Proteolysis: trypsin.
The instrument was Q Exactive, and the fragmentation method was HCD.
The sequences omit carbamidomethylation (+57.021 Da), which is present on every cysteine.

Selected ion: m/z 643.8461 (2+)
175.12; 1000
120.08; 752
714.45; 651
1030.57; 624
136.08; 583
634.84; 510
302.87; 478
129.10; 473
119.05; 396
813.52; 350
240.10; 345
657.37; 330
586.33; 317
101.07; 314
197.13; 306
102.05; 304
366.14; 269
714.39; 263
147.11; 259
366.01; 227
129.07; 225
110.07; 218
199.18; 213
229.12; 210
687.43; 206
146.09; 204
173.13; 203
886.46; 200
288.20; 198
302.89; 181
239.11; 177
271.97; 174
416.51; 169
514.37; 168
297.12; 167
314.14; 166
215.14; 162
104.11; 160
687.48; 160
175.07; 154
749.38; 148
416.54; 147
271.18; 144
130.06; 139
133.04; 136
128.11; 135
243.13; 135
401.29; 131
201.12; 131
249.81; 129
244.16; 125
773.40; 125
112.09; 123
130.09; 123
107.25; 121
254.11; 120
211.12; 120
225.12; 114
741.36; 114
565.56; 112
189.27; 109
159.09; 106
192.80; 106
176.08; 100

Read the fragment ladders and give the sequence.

The precursor's neutral mass is 1285.678 Da, given m/z 643.8461 and charge 2+.

y series read C-terminus first; origin at water plus a proton (19.018):
y1 175.12: +156.10 = R
y2 288.20: +113.08 = L/I
y3 401.29: +113.09 = L/I
y4 514.37: +113.08 = L/I
y6 714.45: +200.08 = perhaps A + E (order unknown)
y7 813.52: +99.07 = V
y9 1030.57: +217.05 = perhaps C(+57.02) + G (order unknown)
Spacing between the final y ion and MH+: 256.11 = a mass that would fit Q + Q

Reading, N- to C-terminus: <256.11><217.05>V<200.08>LLLR (unresolved stretches are given as masses). Each L may be isoleucine.

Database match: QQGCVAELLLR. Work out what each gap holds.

- QQ: calculated 256.117, observed 256.11
- GC[Carbamidomethyl]: calculated 217.052, observed 217.05
- AE: calculated 200.080, observed 200.08
Its calculated mass is 1285.681 Da, and the precursor gives 1285.678.

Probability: 99%
Ions assigned: 101.07 [a1], 102.05 [imm(E)], 112.09 [imm(R-NH3)], 133.04 [imm(C(cam))], 175.12 [y1], 239.11 [b2-H2O], 240.10 [b2-NH3], 271.18 [y2-NH3], 288.20 [y2], 297.12 [b3-NH3], 314.14 [b3], 401.29 [y3], 514.37 [y4], 634.84 [p-H2O(2+)], 714.45 [y6], 813.52 [y7], 1030.57 [y9]